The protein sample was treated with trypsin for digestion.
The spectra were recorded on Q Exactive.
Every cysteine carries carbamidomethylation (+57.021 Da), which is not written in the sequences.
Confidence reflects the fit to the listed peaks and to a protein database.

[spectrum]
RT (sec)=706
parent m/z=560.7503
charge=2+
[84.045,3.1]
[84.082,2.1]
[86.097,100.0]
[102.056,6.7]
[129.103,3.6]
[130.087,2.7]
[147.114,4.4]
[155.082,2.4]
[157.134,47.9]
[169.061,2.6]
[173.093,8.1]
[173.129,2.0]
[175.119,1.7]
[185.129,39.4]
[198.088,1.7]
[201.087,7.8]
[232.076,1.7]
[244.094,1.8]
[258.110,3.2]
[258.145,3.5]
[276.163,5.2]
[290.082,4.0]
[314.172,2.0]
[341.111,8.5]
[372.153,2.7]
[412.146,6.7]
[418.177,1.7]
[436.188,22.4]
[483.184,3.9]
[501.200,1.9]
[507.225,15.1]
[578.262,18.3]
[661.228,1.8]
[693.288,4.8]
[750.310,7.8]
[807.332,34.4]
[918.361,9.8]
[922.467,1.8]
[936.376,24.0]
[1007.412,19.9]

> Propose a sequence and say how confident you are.
IAEGGDAACEK (0.99)

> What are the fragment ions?
m/z 84.05: Imm-E-H2O
m/z 84.08: Imm-K-NH3
m/z 86.10: Imm-L/I
m/z 102.06: Imm-E
m/z 129.10: y1-H2O
m/z 130.09: y1-NH3
m/z 147.11: y1
m/z 157.13: a2
m/z 173.09: AE-CO internal
m/z 185.13: b2
m/z 201.09: AE internal
m/z 232.08: AC internal
m/z 244.09: EGG internal
m/z 258.11: AEG internal
m/z 258.15: y2-H2O
m/z 290.08: CE internal
m/z 314.17: b3
m/z 418.18: y3-H2O
m/z 436.19: y3
m/z 507.23: y4
m/z 578.26: y5
m/z 693.29: y6
m/z 750.31: y7
m/z 807.33: y8
m/z 918.36: y9-H2O
m/z 936.38: y9
m/z 1007.41: y10

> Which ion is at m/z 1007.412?
You are looking at y10 at m/z 1007.412, which corresponds to the last 10 residues (AEGGDAACEK), charge 1+.